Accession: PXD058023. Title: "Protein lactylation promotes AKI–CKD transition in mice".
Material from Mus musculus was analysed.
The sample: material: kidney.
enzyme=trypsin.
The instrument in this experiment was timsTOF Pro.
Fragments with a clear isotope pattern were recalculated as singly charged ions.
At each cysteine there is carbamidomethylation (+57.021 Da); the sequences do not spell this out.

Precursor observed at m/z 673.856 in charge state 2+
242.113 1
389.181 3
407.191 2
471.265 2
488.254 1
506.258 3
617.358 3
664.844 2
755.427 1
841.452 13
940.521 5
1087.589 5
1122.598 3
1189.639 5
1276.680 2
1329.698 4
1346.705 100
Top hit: ASTFVSHEK[Lactyl]LR
Confidence in the match: weak
Explained peaks: precursor at 1346.71, y6 at 841.45, y7 at 940.52, y8 at 1087.59, y4 at 617.36, b5 at 506.26, b4-H2O at 389.18, b4 at 407.19, precursor-H2O++ at 664.84, b3-H2O at 242.11, b5-H2O at 488.25